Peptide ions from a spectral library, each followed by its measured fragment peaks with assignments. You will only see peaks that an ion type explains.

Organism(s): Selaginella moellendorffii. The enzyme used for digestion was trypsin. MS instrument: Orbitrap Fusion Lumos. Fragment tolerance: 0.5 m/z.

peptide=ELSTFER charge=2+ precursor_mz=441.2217
175.18   56 (y1)
215.25   22 (a2)
225.25   32 (b2-H2O)
304.31   135 (y2)
312.31   41 (b3-H2O)
320.33   84 (y5 2+)
413.26   91 (b4-H2O)
432.46   1000 (prec-H2O 2+)
451.32   238 (y3)
452.38   73 (y3 M+1)
552.41   110 (y4)
560.34   83 (b5-H2O)
561.46   30 (b5-H2O M+1)
578.51   27 (b5)
639.52   206 (y5)
640.52   45 (y5 M+1)
689.52   98 (b6-H2O)
Estimated probability: 98%

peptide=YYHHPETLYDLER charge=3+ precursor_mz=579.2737
414.34   219 (b6 2+)
417.20   163 (y3)
521.13   455 (b8 2+)
532.44   415 (y4)
568.18   1000 (y9 2+)
601.42   745 (b4)
602.47   184 (b4 M+1)
660.46   242 (b10 2+)
695.50   438 (y5)
696.58   222 (y5 M+1)
705.69   750 (y11 2+)
781.69   159 (b12 2+)
909.67   204 (y7)
1135.87   123 (y9)
Estimated probability: 99%